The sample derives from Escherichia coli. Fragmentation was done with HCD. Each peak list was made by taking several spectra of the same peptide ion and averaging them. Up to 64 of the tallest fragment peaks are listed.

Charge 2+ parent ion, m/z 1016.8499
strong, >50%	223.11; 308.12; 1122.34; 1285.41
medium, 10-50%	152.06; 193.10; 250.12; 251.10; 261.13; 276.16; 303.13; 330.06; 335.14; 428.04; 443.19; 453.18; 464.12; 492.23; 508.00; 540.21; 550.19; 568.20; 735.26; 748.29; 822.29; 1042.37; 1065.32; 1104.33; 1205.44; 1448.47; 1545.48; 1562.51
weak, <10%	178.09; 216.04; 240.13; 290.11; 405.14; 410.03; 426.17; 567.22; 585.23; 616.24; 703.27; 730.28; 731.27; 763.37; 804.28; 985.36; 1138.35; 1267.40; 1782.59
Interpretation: SYGYNYYGY[Phospho]SY[Phospho]SEKE
Posterior probability: 75%
Also possible: SYGYNYY[Phospho]GYSY[Phospho]SEKE (20%)
Same sequence; the site is what is uncertain.
Taxon: Escherichia coli
What each peak is (top candidate):
216.04 → imm. Y(ph)
223.11 → a2
251.10 → b2
276.16 → y2
290.11 → b3-H2O
308.12 → b3
335.14 → internal GYN
453.18 → b4-H2O
464.12 → internal YGY[Phospho]
492.23 → y4
567.22 → b5-H2O
568.20 → b5-NH3
585.23 → b5
730.28 → b6-H2O
731.27 → b6-NH3
735.26 → y5
748.29 → b6
804.28 → y6-H2O
822.29 → y6
1065.32 → y7
1104.33 → y8-H2O
1122.34 → y8
1267.40 → y9-H2O
1285.41 → y9
1448.47 → y10
1545.48 → y11-NH3
1562.51 → y11
1782.59 → y13